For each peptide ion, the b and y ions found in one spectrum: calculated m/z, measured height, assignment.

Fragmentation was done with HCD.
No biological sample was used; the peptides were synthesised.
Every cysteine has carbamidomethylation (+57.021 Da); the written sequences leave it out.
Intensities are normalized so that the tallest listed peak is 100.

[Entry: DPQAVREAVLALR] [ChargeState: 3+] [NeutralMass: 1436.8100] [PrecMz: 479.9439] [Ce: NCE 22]
213.087(15%) b2 | 321.719(11%) y6++ | 341.146(11%) b3 | 359.240(44%) y3 | 398.701(100%) b7++ | 540.296(19%) b10++ | 549.343(67%) y10++ | 613.372(96%) y11++
642.430(30%) y6 | 661.899(7%) y12++ | 796.395(44%) b7
$$$$

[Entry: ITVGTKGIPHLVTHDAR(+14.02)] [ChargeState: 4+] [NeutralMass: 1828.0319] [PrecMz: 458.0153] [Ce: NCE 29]
189.135(9%) y1 | 215.139(33%) b2 | 256.632(3%) y4++ | 260.172(75%) y2 | 307.156(11%) y5++ | 353.861(23%) y9+++ | 356.690(9%) y6++ | 375.199(17%) y3
413.233(28%) y7++ | 453.261(12%) y12+++ | 481.762(16%) y8++ | 486.944(11%) y13+++ | 502.798(16%) b10++ | 505.951(65%) y14+++ | 512.258(13%) y4 | 530.288(58%) y9++
538.974(77%) y15+++ | 572.657(68%) y16+++ | 613.305(58%) y5 | 615.341(30%) y11++ | 679.389(26%) y12++ | 712.374(100%) y6 | 729.912(8%) y13++ | 758.423(33%) y14++
825.458(41%) y7 | 1059.569(16%) y9
$$$$

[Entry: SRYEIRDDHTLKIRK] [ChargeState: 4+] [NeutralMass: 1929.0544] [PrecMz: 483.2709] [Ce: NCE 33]
147.113(9%) y1 | 244.140(3%) b2 | 272.700(6%) y4++ | 303.214(3%) y2 | 329.242(8%) y5++ | 379.766(16%) y6++ | 391.520(19%) b9+++ | 403.219(3%) b6++
407.204(3%) b3 | 416.298(44%) y3 | 425.202(16%) b10+++ | 448.295(12%) y7++ | 460.733(16%) b7++ | 462.897(2%) b11+++ | 465.612(31%) y11+++ | 505.595(2%) b12+++
505.809(3%) y8++ | 518.246(100%) b8++ | 536.246(41%) b4 | 543.290(2%) b13+++ | 544.393(59%) y4 | 562.981(3%) y13+++ | 563.322(12%) y9++ | 586.776(52%) b9++
595.324(6%) b14+++ | 637.300(11%) b10++ | 657.477(25%) y5 | 693.842(5%) b11++ | 758.525(8%) y6
$$$$

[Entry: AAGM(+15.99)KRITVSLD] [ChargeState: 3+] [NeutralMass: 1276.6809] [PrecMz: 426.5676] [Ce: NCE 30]
134.045(100%) y1 | 143.081(14%) b2 | 200.103(5%) b3 | 247.129(7%) y2 | 347.138(2%) b4 | 372.713(2%) b7++ | 402.235(4%) y7++ | 423.237(9%) b8++
466.282(3%) y8++ | 472.771(12%) b9++ | 516.287(34%) b10++ | 572.829(5%) b11++ | 803.462(2%) y7 | 845.466(4%) b8 | 944.535(3%) b9 | 1031.567(5%) b10
$$$$

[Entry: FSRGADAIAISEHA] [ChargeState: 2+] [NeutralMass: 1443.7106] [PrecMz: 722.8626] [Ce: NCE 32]
227.114(100%) y2 | 356.156(10%) y3 | 443.188(27%) y4 | 445.230(12%) b9++ | 556.273(6%) y5 | 627.310(10%) y6 | 634.294(39%) b6 | 678.339(25%) b13++
705.331(18%) b7 | 811.431(10%) y8 | 818.416(27%) b8 | 889.453(65%) b9 | 1002.537(27%) b10 | 1089.569(22%) b11 | 1218.611(76%) b12
$$$$

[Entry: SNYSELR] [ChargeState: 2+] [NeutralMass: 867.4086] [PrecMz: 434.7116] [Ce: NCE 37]
175.119(59%) y1 | 202.082(52%) b2 | 288.203(100%) y2 | 365.146(2%) b3 | 417.246(40%) y3 | 504.278(88%) y4 | 667.341(74%) y5 | 781.384(4%) y6
$$$$

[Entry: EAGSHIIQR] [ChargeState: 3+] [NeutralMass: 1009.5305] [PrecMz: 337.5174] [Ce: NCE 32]
175.119(56%) y1 | 303.178(25%) y2 | 333.706(46%) y5++ | 377.222(9%) y6++ | 405.733(23%) y7++ | 416.262(91%) y3 | 441.251(5%) y8++ | 529.346(100%) y4
595.283(3%) b6 | 666.405(11%) y5 | 753.437(2%) y6 | 810.458(2%) y7
$$$$

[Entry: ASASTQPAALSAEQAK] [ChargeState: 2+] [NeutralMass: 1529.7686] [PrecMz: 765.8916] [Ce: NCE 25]
159.076(2%) b2 | 218.150(1%) y2 | 230.114(4%) b3 | 317.146(6%) b4 | 346.208(1%) y3 | 418.193(3%) b5 | 475.251(2%) y4 | 493.269(4%) y10++
546.252(12%) b6 | 557.299(2%) y11++ | 633.320(11%) y6 | 651.338(2%) y13++ | 686.857(1%) y14++ | 714.342(1%) b8 | 746.404(7%) y7 | 785.379(2%) b9
817.441(5%) y8 | 888.479(4%) y9 | 898.463(1%) b10 | 985.531(100%) y10 | 1113.590(9%) y11 | 1214.638(6%) y12 | 1301.670(3%) y13
$$$$

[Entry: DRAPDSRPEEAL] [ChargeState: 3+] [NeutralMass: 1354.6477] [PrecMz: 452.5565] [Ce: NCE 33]
132.102(50%) y1 | 203.139(10%) y2 | 272.135(4%) b2 | 343.172(4%) b3 | 399.696(8%) b7++ | 440.225(3%) b4 | 512.744(26%) b9++ | 555.252(27%) b5
577.265(100%) b10++ | 612.784(41%) b11++
$$$$

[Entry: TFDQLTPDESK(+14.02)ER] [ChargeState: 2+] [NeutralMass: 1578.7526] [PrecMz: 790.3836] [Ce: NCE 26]
175.119(3%) y1 | 249.123(14%) b2 | 364.150(4%) b3 | 437.717(3%) y7++ | 488.241(5%) y8++ | 492.209(17%) b4 | 533.304(5%) y4 | 605.293(20%) b5
608.812(45%) y10++ | 662.347(19%) y5 | 666.326(39%) y11++ | 706.341(22%) b6 | 739.860(6%) y12++ | 874.427(100%) y7 | 918.420(4%) b8 | 975.474(65%) y8
1088.558(23%) y9 | 1331.644(15%) y11
$$$$

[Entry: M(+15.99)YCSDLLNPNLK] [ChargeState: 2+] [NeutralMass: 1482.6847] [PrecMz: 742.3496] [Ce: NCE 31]
147.113(6%) y1 | 260.197(11%) y2 | 311.106(29%) b2 | 374.240(6%) y3 | 471.137(26%) b3 | 471.293(100%) y4 | 585.336(38%) y5 | 673.196(8%) b5
698.420(20%) y6 | 786.280(4%) b6 | 811.504(15%) y7 | 899.364(3%) b7 | 926.531(15%) y8 | 1013.563(36%) y9 | 1173.593(39%) y10 | 1336.657(7%) y11
$$$$

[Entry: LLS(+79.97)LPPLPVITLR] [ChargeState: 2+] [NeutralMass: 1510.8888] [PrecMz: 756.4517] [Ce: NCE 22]
175.119(2%) y1 | 227.175(5%) b2 | 389.251(3%) y3 | 394.174(5%) b3 | 503.326(71%) y9++ | 507.258(2%) b4 | 559.868(3%) y10++ | 643.368(5%) y11++
698.456(13%) y6 | 701.363(1%) b6 | 814.447(3%) b7 | 908.593(9%) y8 | 1005.646(100%) y9 | 1118.730(2%) y10 | 1285.728(2%) y11
$$$$

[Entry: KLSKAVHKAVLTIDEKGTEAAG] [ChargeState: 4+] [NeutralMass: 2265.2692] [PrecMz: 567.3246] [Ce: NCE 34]
147.076(100%) y2 | 218.114(9%) y3 | 242.186(28%) b2 | 314.213(4%) b6++ | 329.218(4%) b3 | 382.742(9%) b7++ | 426.275(6%) b12+++ | 446.790(38%) b8++
457.313(9%) b4 | 482.309(51%) b9++ | 502.312(4%) b14+++ | 528.350(6%) b5 | 531.843(64%) b10++ | 588.385(62%) b11++ | 627.419(15%) b6 | 633.320(9%) y7
638.909(72%) b12++ | 640.714(9%) b18+++ | 683.728(21%) b19+++ | 695.451(30%) b13++ | 707.407(13%) b20+++ | 752.964(43%) b14++ | 762.363(9%) y8 | 764.478(26%) b7
817.485(43%) b15++ | 877.390(17%) y9 | 881.533(4%) b16++ | 892.573(4%) b8 | 910.044(4%) b17++ | 990.474(9%) y10 | 1062.678(6%) b10 | 1175.762(6%) b11
$$$$

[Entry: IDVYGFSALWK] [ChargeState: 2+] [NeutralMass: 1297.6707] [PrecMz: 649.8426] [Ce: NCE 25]
147.113(6%) y1 | 229.118(62%) b2 | 328.187(54%) b3 | 333.192(13%) y2 | 446.276(4%) y3 | 486.253(4%) y8++ | 491.250(5%) b4 | 517.313(4%) y4
535.787(11%) y9++ | 548.271(2%) b5 | 604.345(16%) y5 | 695.340(2%) b6 | 751.414(17%) y6 | 808.435(100%) y7 | 853.409(3%) b8 | 966.493(1%) b9
971.499(96%) y8 | 1070.567(37%) y9 | 1185.594(25%) y10
$$$$